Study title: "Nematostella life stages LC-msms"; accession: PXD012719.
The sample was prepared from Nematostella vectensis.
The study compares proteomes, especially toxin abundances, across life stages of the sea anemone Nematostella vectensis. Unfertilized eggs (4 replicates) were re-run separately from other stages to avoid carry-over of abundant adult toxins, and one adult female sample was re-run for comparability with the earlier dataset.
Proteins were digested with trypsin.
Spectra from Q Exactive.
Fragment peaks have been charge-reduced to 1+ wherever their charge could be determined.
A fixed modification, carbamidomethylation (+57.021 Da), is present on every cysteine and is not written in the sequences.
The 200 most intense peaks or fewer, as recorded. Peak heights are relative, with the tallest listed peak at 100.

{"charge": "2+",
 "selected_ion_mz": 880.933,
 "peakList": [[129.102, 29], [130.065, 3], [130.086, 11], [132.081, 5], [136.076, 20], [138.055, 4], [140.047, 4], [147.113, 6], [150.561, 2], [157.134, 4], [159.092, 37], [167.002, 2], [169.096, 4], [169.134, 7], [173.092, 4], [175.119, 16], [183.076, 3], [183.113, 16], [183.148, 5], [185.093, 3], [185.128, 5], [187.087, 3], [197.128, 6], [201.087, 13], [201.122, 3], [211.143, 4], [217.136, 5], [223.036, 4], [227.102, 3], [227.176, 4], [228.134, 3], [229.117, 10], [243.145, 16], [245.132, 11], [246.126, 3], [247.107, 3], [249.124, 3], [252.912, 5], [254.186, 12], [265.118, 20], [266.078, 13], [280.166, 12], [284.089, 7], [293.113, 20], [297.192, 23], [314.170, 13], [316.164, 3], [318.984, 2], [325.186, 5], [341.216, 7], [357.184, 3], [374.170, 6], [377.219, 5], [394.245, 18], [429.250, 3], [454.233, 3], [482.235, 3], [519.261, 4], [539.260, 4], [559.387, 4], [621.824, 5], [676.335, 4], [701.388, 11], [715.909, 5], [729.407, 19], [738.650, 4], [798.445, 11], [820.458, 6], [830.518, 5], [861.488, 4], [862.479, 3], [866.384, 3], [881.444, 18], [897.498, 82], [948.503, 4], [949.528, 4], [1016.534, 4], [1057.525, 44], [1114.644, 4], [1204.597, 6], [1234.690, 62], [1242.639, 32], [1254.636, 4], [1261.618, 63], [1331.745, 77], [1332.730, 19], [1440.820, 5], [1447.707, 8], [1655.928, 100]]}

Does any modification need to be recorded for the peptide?
No, nothing to report.

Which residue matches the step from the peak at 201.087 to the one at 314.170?
The two peaks differ by 113.083; this matches leucine or isoleucine (L/I), residue mass 113.084.

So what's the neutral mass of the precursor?
Neutral mass: 1759.851 Da; formula: (m/z − 1.00728) × 2.

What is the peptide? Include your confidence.
EALWGFCPAPLCALR, 99%

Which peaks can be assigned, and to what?
159.092 (imm(W)); 173.092 (a2); 175.119 (y1); 183.076 (b2-H2O); 201.087 (b2); 314.170 (b3); 482.235 (b4-H2O); 539.260 (b5-H2O); 729.407 (y6); 897.498 (y8); 1057.525 (y9); 1204.597 (y10); 1261.618 (y11); 1447.707 (y12)

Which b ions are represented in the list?
b2 and b3.

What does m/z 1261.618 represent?
Peak m/z 1261.618 -> y11: the last 11 residues (GFCPAPLCALR), charge 1+.

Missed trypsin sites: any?
Count: 0.